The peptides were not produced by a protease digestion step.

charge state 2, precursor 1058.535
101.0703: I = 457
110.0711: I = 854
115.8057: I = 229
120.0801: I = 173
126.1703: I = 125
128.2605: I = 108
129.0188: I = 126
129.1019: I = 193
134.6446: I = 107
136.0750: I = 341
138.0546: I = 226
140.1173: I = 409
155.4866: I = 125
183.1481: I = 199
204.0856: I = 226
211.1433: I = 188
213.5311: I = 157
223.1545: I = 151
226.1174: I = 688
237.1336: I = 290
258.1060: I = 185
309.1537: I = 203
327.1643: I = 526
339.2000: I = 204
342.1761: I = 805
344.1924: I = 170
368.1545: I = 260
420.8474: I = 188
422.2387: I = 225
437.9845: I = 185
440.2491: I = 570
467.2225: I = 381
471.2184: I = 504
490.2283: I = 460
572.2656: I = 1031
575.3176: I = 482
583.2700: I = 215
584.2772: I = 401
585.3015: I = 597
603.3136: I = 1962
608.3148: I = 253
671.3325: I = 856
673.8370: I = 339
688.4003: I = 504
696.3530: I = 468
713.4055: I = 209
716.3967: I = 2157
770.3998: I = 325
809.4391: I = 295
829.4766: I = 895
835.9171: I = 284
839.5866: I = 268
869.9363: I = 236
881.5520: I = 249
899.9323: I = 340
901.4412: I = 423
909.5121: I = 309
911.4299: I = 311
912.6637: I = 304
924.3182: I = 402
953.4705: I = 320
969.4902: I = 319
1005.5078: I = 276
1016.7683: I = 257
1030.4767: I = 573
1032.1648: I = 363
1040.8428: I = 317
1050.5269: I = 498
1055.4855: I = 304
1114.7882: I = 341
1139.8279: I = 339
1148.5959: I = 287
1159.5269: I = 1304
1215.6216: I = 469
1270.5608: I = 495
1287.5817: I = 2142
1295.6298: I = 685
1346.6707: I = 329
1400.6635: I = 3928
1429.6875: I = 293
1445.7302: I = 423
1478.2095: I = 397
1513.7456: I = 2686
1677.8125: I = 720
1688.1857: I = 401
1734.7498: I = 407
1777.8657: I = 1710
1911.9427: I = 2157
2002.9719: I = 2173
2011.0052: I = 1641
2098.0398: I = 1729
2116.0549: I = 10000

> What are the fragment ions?
342.1761 y3 +HVS | 471.2184 y4 +E | 572.2656 y5 +T | 671.3325 y6 +V | 770.3998 y7 +V | 901.4412 y8 +M | 1030.4767 y9 +E | 1159.5269 y10 +E | 1287.5817 y11 +Q | 1400.6635 y12 +I | 1513.7456 y13 +I | 1777.8657 y15 +TY | 953.4705 y16^2 +Q | 2002.9719 y17 +P | 211.1433 b2 +LP | 339.2000 b3 +Q | 440.2491 b4 +T | 603.3136 b5 +Y | 716.3967 b6 +I | 829.4766 b7 +I | 1215.6216 b10 +QEE | 1346.6707 b11 +M | 1445.7302 b12 +V | 1911.9427 b16 | 2011.0052 b17 +V | 1270.5608 y11-NH3 | 422.2387 b4-H2O | 585.3015 b5-H2O | 183.1481 a2 | 575.3176 a5 | 688.4003 a6 | 2116.0549 parent | 226.1174 int(PQ) | 237.1336 int(HV) | 258.1060 int(QE) | 309.1537 int(PQT-H2O) | 327.1643 int(PQT) | 368.1545 int(TEH) | 467.2225 int(VTEH) | 490.2283 int(PQTY) | 101.0703 immonium Q | 110.0711 immonium H | 136.0750 immonium Y

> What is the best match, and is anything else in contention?
1. LPQTYIIQEEMVVTEHVS	near certain

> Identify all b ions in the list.
b2, b3, b4, b5, b6, b7, b10, b11, b12, b16 and b17.

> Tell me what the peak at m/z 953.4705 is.
mz=953.4705; ion=y16^2; description=the last 16 residues (QTYIIQEEMVVTEHVS), charge 2+

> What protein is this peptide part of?
Integral membrane protein 2C (ITM2C, A2VDN0), residues 196 to 213.